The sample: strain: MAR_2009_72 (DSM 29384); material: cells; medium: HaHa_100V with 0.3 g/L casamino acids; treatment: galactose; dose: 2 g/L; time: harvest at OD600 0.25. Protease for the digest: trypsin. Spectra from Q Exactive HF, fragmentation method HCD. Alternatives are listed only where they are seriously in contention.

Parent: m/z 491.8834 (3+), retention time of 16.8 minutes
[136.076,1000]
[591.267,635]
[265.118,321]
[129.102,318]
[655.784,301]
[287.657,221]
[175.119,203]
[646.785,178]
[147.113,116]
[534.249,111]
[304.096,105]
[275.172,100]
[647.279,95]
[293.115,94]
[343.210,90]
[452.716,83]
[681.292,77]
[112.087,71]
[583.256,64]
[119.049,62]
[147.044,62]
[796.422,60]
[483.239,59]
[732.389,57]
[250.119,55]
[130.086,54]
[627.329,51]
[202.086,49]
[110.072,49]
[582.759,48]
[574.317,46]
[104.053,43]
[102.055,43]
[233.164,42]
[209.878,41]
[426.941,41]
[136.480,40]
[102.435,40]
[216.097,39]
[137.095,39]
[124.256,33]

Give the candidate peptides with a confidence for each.
YENYNTDERNR, 99%

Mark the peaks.
102.055 is imm(E), 112.087 is imm(R-17), 136.076 is imm(Y), 175.119 is y1, 216.097 is internal NT, 265.118 is a2, 287.657 is y4^2, 293.115 is b2, 452.716 is y7^2, 534.249 is y8^2, 582.759 is y9-17^2, 583.256 is y9-17^2+i, 591.267 is y9^2, 646.785 is y10-18^2, 647.279 is y10-17^2, 655.784 is y10^2

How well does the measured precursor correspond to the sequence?
The m/z calculates to 491.8833, so the error is +0.2 ppm.